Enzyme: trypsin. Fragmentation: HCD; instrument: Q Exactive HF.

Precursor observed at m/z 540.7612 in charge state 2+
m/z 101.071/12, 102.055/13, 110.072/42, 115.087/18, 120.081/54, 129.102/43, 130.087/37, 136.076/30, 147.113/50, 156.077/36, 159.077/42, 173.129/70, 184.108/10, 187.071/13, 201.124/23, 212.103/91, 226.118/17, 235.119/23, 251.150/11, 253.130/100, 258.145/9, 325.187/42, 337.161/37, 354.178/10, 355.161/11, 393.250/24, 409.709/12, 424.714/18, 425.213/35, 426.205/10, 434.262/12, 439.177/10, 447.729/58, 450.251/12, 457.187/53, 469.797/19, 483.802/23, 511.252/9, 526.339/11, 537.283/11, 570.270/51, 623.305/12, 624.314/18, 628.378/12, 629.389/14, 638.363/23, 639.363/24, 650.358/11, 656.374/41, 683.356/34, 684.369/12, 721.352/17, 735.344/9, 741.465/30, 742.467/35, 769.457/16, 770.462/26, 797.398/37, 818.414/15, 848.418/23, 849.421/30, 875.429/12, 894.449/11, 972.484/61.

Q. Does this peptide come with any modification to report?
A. No modifications to list.

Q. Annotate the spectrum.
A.
m/z 156.077: y1
m/z 253.130: y2
m/z 354.178: y3
m/z 457.187: y4
m/z 570.270: y5
m/z 683.356: y6
m/z 797.398: y7
m/z 894.449: y8
m/z 447.729: y8 2+
m/z 187.071: b2
m/z 511.252: b5
m/z 235.119: y2-H2O
m/z 439.177: y4-H2O
m/z 159.077: a2
m/z 325.187: internal PNL
m/z 110.072: Imm-H

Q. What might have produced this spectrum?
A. DAPNLICTPH - 99%

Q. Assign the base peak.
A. m/z 253.130, ion y2, the last 2 residues (PH), charge 1+.

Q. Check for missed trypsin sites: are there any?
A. No missed sites.